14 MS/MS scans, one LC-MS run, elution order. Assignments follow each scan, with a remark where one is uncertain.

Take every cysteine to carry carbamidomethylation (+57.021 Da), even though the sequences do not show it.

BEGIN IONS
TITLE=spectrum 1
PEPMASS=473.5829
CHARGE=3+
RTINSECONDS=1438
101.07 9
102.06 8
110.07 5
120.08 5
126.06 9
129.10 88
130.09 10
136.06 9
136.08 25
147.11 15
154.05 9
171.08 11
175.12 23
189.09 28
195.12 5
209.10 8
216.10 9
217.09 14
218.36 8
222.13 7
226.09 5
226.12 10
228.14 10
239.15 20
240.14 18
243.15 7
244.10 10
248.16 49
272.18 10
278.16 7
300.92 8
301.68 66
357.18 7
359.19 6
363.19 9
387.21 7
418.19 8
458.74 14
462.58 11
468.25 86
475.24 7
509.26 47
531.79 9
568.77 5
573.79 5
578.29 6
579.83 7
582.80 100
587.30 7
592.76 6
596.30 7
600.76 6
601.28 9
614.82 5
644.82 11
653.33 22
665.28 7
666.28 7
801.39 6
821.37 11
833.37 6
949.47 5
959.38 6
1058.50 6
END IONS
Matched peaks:
mz,ion
147.11,y1 +K
248.16,y2 +T
363.19,y3 +N[Deamidated]
578.29,y5 +SQ
821.37,y7 +NE
949.47,y8 +K
475.24,y8(2+)
531.79,y9(2+) +L
596.30,y10(2+) +E
653.33,y11(2+) +N
228.14,b2 +IN
357.18,b3 +E
129.10,y1-H2O
130.09,y1-NH3
587.30,y10-H2O(2+)
644.82,y11-NH3(2+)
101.07,imm(Q)
102.06,imm(E)
Suggested sequence: INELKNESQN[Deamidated]TK
P(correct): 0.90

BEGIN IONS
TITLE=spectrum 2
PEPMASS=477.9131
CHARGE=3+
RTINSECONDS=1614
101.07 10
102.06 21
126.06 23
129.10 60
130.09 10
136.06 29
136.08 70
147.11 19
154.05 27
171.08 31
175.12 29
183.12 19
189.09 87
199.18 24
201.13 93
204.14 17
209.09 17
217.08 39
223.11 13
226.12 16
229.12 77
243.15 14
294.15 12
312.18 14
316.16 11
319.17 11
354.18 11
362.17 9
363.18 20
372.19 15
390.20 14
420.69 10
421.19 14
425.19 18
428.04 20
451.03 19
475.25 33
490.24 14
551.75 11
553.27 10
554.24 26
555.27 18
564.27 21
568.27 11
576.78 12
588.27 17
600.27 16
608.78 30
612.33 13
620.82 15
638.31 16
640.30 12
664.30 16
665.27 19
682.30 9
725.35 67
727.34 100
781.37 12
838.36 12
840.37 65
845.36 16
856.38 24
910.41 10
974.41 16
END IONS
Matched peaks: nothing assigned
Suggested sequence: none found

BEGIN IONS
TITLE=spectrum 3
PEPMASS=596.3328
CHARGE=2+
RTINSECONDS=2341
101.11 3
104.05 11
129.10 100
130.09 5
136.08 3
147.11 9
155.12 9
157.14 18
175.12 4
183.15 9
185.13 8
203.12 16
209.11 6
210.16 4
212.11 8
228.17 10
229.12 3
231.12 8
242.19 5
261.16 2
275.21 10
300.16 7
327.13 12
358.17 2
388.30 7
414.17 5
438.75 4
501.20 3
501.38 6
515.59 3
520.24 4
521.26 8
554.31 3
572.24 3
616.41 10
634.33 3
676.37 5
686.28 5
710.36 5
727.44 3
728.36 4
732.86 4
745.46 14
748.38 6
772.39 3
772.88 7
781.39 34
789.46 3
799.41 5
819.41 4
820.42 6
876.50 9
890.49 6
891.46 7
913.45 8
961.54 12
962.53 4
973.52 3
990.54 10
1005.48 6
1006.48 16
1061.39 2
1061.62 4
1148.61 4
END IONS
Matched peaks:
mz,ion
147.11,y1 +K
676.37,y6
789.46,y7 +L
961.54,y9 +AT
231.12,b2 +VM
129.10,y1-H2O
130.09,y1-NH3
203.12,a2
101.11,imm(K)
104.05,imm(M)
Suggested sequence: VMATLNQSLSK
P(correct): 0.90

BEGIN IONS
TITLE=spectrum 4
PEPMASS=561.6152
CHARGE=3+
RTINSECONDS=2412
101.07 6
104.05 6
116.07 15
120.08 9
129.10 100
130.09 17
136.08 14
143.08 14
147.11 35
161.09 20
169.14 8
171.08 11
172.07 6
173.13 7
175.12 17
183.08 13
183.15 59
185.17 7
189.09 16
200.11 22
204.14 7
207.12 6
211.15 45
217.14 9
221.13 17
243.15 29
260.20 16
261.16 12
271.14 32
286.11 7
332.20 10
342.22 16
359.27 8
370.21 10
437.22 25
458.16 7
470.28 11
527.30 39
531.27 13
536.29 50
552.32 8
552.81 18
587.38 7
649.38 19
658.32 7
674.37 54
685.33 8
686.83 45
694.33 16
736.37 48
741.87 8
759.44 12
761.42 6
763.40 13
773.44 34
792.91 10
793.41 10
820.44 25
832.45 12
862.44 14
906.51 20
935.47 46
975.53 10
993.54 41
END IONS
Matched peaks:
mz,ion
147.11,y1 +K
761.42,y6
832.45,y7 +A
685.33,y11(2+)
741.87,y12(2+) +L
200.11,b2 +AQ
129.10,y1-H2O
130.09,y1-NH3
183.08,b2-NH3
101.07,imm(Q)
104.05,imm(M)
136.08,imm(Y)
Suggested sequence: AQLMDYQAEVEKEK with an M+1 precursor
P(correct): 0.80
Competing matches: another sequence or form (confidence 0.20)

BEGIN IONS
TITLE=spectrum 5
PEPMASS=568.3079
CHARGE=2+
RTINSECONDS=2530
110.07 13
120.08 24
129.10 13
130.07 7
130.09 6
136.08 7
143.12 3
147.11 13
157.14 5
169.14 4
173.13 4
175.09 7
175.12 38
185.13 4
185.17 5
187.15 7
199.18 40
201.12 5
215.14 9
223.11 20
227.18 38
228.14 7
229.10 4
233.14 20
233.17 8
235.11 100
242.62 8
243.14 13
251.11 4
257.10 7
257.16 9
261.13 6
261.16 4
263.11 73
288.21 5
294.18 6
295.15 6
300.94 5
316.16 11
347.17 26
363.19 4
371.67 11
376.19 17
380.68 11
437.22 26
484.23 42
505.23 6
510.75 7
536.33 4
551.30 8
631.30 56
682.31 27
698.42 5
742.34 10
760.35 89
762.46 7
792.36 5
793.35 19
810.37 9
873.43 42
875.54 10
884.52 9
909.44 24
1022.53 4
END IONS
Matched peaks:
mz,ion
147.11,y1 +K
363.19,y3 +SE
682.31,y6 +N[Deamidated]GF
810.37,y7 +Q
909.44,y8 +V
1022.53,y9 +L
227.18,b2 +LL
129.10,y1-H2O
130.09,y1-NH3
792.36,y7-H2O
793.35,y7-NH3
199.18,a2
120.08,imm(F)
Suggested sequence: LLVQN[Deamidated]GFSEK
P(correct): 0.95

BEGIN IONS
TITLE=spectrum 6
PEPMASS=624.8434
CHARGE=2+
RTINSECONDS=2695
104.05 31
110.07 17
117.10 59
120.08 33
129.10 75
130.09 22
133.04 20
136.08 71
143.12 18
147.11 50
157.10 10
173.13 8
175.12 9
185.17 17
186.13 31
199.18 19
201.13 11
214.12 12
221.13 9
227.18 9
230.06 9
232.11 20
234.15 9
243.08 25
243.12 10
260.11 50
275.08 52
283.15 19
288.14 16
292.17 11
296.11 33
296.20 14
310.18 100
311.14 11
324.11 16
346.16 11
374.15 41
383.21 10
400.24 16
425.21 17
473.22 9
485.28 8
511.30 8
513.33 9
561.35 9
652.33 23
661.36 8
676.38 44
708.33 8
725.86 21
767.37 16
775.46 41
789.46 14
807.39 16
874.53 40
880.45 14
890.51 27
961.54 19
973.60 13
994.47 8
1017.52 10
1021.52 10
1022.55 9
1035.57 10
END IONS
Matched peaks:
mz,ion
147.11,y1 +K
234.15,y2 +S
789.46,y7
890.51,y8 +T
961.54,y9 +A
157.10,b2 +GV
288.14,b3 +M
130.09,y1-NH3
129.10,a2
104.05,imm(M)
Suggested sequence: GVMATLNQSLSK
P(correct): 0.90
Likely co-fragmented peptide: CNVVVYLPQR [z=2] - y1 175.12, b2 275.08, b3 374.15, y3 400.24, b4 473.22, y6 775.46, y7 874.53, y8 973.60

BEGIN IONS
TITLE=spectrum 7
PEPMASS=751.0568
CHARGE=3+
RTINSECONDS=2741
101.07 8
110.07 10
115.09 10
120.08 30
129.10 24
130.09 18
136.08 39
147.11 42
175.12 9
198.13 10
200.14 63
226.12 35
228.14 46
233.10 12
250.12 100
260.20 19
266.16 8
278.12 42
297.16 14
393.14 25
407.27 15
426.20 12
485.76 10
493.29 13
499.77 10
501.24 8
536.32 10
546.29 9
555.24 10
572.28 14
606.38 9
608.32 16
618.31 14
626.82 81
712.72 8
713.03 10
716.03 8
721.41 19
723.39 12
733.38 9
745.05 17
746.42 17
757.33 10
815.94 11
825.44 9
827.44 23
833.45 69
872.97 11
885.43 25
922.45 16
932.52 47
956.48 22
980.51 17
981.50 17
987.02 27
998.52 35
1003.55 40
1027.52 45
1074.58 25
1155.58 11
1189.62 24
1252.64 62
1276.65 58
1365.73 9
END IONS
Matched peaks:
mz,ion
147.11,y1 +K
260.20,y2 +I
407.27,y3 +F
536.32,y4 +E
827.44,y6 +YQ
956.48,y7 +E
1027.52,y8 +A
1155.58,y9 +Q
1252.64,y10 +P
626.82,y10(2+)
815.94,y13(2+) +HKI
872.97,y14(2+) +N
987.02,y16(2+) +DL
278.12,b2 +NY
393.14,b3 +D
757.33,b6 +LNH
885.43,b7 +K
998.52,b8 +I
499.77,b8(2+)
922.45,b15(2+)
129.10,y1-H2O
130.09,y1-NH3
618.31,y10-NH3(2+)
980.51,b8-H2O
981.50,b8-NH3
1276.65,b11-H2O
250.12,a2
745.05,precursor-NH3(3+)
198.13,internal-PQ-CO
200.14,internal-LN-CO
226.12,internal-PQ
228.14,internal-LN
266.16,internal-HK
297.16,internal-PQA
426.20,internal-PQAE
493.29,internal-LNHK
101.07,imm(Q)
110.07,imm(H)
120.08,imm(F)
136.08,imm(Y)
Suggested sequence: NYDLNHKIPQAEYQEFIK with an M+1 precursor
P(correct): 0.99

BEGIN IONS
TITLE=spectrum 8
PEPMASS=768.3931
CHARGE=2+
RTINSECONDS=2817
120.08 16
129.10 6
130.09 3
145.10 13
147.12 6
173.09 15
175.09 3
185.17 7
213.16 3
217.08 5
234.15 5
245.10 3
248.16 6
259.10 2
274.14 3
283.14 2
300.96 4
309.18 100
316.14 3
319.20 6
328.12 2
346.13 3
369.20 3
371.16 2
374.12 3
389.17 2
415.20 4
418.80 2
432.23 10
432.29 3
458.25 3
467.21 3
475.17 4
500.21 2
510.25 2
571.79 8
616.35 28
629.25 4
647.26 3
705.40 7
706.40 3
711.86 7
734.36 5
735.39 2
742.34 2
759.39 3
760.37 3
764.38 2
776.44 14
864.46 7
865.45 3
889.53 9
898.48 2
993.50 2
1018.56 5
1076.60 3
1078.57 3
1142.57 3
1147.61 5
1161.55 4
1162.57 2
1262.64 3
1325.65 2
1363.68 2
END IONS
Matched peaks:
mz,ion
147.12,y1 +K
248.16,y2 +T
319.20,y3 +A
432.29,y4 +L
705.40,y6 +AW[Oxidation]
776.44,y7 +A
889.53,y8 +I
1018.56,y9 +E
1147.61,y10 +E
1262.64,y11 +D
1363.68,y12 +T
173.09,b2 +TA
274.14,b3 +T
389.17,b4 +D
647.26,b6 +EE
129.10,y1-H2O
130.09,y1-NH3
616.35,y5-H2O
759.39,y7-NH3
371.16,b4-H2O
500.21,b5-H2O
629.25,b6-H2O
742.34,b7-H2O
145.10,a2
328.12,internal-TDE-H2O
346.13,internal-TDE
374.12,internal-DEE
458.25,internal-IAAW[Oxidation]
475.17,internal-TDEE
Suggested sequence: TATDEEIAAW[Oxidation]LATK
P(correct): 0.75
Competing matches: another sequence or form (confidence 0.25)

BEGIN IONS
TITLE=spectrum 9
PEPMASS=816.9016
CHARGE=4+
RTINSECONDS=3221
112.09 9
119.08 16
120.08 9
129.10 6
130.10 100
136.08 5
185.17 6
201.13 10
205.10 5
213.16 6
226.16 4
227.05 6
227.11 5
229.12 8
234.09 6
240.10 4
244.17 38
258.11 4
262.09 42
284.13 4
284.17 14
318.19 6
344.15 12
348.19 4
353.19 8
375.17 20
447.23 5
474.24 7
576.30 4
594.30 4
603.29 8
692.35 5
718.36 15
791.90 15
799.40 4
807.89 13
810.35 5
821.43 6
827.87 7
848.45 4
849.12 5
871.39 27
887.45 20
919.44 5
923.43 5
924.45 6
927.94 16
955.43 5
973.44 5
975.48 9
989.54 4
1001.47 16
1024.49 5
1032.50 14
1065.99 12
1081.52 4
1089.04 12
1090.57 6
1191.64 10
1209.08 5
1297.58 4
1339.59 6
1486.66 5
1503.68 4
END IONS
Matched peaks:
mz,ion
244.17,y2 +PK
821.43,y7
975.48,y19(2+)
1032.50,y20(2+) +N
1089.04,y21(2+) +L
887.45,y26(3+)
262.09,b2 +TC
375.17,b3 +I
474.24,b4 +V
603.29,b5 +E
973.44,b9
129.10,y1-H2O
226.16,y2-H2O
955.43,b9-H2O
234.09,a2
284.13,internal-PEG
120.08,imm(F)
Suggested sequence: TCIVEPEGSILNGGPAHGHDTEGIGMEFIPK with an M+2 precursor
P(correct): 0.85
Competing matches: another sequence or form (confidence 0.15)

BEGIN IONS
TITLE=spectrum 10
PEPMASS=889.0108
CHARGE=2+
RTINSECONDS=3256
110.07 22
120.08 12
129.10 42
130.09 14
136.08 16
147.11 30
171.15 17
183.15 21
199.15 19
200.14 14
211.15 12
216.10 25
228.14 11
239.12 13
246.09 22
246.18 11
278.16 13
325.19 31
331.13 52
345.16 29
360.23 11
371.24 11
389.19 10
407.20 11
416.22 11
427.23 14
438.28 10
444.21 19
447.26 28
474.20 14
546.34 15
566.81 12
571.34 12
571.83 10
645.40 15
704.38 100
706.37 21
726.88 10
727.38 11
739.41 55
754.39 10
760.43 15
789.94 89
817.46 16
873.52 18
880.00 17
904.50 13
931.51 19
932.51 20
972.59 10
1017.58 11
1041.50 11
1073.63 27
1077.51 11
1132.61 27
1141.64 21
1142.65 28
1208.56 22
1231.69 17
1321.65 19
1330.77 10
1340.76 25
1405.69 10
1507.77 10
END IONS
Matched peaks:
mz,ion
147.11,y1 +K
246.18,y2 +V
360.23,y3 +N
447.26,y4 +S
546.34,y5 +V
645.40,y6 +V
760.43,y7 +D
873.52,y8 +L
972.59,y9 +V
1073.63,y10 +T
1340.76,y13 +D[Dehydrated]GI
739.41,y14(2+) +H
789.94,y15(2+) +T
199.15,b2 +VV
904.50,b9
1017.58,b10 +L
1132.61,b11 +D
566.81,b11(2+)
1231.69,b12 +V
129.10,y1-H2O
130.09,y1-NH3
171.15,a2
880.00,precursor-H2O(2+)
239.12,internal-TH
371.24,internal-GITV
110.07,imm(H)
Suggested sequence: VVTHD[Dehydrated]GITVLDVVSNVK
P(correct): 0.85
Competing matches: another sequence or form (confidence 0.15)

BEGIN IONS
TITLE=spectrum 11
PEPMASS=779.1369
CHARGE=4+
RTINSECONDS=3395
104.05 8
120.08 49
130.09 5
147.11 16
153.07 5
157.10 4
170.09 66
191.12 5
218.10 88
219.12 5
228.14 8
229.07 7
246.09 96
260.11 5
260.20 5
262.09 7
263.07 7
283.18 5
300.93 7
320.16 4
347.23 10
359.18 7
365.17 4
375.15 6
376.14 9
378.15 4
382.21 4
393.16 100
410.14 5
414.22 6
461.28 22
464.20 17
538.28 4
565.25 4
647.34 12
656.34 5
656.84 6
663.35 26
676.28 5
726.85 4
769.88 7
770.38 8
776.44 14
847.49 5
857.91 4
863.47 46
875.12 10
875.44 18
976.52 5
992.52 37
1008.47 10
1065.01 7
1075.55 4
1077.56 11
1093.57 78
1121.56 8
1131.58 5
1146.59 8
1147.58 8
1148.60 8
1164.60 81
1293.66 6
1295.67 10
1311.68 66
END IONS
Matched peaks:
mz,ion
147.11,y1 +K
857.91,y16(2+)
1008.47,y18(2+) +WD
1065.01,y19(2+) +I
1121.56,y20(2+) +L
157.10,b2 +VG
228.14,b3 +A
359.18,b4 +M
130.09,y1-NH3
104.05,imm(M)
Suggested sequence: VGAMMPNGLLIWDGELRGEPSHGMICSGK with an M+1 precursor
P(correct): 0.60
Competing matches: VGAMMPN[Deamidated]GLLIWDGELRGEPSHGMICSGK (confidence 0.25)
Either deamidation, or the instrument picked a heavier isotope.

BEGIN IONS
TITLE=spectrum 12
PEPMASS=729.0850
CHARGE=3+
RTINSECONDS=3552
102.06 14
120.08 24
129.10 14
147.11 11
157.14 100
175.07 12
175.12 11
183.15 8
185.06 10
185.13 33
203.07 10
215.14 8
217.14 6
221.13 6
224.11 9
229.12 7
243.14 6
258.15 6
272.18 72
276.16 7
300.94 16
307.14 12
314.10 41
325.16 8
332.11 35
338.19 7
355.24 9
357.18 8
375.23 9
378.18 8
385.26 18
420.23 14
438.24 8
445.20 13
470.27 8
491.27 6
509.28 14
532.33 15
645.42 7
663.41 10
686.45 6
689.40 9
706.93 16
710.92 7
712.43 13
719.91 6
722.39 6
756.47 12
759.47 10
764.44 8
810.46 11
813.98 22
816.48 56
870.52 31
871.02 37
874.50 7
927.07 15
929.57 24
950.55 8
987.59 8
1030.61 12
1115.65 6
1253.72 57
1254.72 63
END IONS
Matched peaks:
mz,ion
147.11,y1 +K
276.16,y2 +E
375.23,y3 +V
759.47,y7
874.50,y8 +D
987.59,y9 +I
663.41,y12(2+) +PIK
706.93,y13(2+) +S
756.47,y14(2+) +V
813.98,y15(2+) +D
870.52,y16(2+) +L
927.07,y17(2+) +I
203.07,b2 +DS
332.11,b3 +E
445.20,b4 +I
129.10,y1-H2O
258.15,y2-H2O
185.06,b2-H2O
314.10,b3-H2O
175.07,a2
102.06,imm(E)
871.02,y16(2+) M+1
Suggested sequence: DSEILDVSPIKIDGTLIVEK with an M+1 precursor
P(correct): 0.99

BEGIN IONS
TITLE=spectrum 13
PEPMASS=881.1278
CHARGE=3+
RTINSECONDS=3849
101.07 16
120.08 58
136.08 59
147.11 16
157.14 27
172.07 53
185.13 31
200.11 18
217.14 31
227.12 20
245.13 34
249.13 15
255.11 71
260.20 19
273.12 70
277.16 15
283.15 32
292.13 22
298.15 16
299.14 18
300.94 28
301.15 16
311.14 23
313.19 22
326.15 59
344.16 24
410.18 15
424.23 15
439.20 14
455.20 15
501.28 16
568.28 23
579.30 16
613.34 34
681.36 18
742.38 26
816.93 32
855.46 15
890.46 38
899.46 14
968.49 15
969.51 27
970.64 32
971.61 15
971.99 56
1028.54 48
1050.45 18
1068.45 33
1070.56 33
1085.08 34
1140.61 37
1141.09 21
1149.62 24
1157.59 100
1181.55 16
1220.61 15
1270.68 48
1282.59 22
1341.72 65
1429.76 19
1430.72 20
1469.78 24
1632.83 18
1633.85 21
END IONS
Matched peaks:
mz,ion
147.11,y1 +K
260.20,y2 +L
613.34,y5 +SHE
742.38,y6 +E
969.51,y8 +NL
1070.56,y9 +T
1157.59,y10 +S
579.30,y10(2+)
1270.68,y11 +L
1341.72,y12 +A
1469.78,y13 +Q
1632.83,y14 +Y
816.93,y14(2+)
890.46,y15(2+) +F
971.99,y16(2+) +Y
1028.54,y17(2+) +L
1085.08,y18(2+) +L
172.07,b2 +GN
273.12,b3 +T
344.16,b4 +A
1140.61,y19-NH3(2+)
255.11,b3-H2O
326.15,b4-H2O
455.20,b5-NH3
568.28,b6-NH3
681.36,b7-NH3
157.14,internal-AL-CO
185.13,internal-AL
200.11,internal-AQ
277.16,internal-LY
283.15,internal-YF-CO
292.13,internal-YQ
301.15,internal-TAQ
311.14,internal-YF
313.19,internal-AQL
424.23,internal-LYF
439.20,internal-FYQ
101.07,imm(Q)
120.08,imm(F)
136.08,imm(Y)
Suggested sequence: GNTAQLLYFYQALSTNLESHELK with an M+1 precursor
P(correct): 0.95

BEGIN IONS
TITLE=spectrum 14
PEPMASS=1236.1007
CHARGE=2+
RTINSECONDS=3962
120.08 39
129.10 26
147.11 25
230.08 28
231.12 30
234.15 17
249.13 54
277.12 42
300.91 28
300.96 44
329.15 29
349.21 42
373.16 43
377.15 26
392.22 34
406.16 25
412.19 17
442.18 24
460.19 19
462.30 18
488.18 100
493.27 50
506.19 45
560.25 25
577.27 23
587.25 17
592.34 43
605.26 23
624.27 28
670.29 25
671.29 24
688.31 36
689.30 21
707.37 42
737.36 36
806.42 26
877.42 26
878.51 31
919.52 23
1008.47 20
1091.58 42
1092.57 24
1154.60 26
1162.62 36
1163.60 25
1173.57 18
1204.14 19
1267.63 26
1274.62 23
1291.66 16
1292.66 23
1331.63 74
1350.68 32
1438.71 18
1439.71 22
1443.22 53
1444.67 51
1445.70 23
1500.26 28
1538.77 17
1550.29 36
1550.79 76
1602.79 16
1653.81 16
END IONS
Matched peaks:
mz,ion
147.11,y1 +K
349.21,y3 +TT
462.30,y4 +I
1173.57,y10
1274.62,y11 +T
1331.63,y12 +G
1602.79,y15 +SAI
624.27,b5
737.36,b6 +I
1444.67,b13
129.10,y1-H2O
592.34,y5-NH3
1267.63,y12-CH4SO
1008.47,b9-H2O
406.16,internal-FEE
120.08,imm(F)
Suggested sequence: AFFEEIMSAIGTM[Oxidation]DNTSFITTK with an M+1 precursor
P(correct): 0.90

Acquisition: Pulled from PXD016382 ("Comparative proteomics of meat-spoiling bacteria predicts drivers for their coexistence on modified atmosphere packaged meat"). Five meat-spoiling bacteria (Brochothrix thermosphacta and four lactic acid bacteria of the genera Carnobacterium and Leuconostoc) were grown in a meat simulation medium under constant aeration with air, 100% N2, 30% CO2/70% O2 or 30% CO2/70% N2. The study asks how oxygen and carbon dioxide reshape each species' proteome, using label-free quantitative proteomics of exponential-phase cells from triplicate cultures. Conditions of this sample: material: bacterial cells; medium: meat simulation medium; time: exponential growth phase. Proteins were cut into peptides with trypsin. Instrument: Q Exactive HF-X, HCD.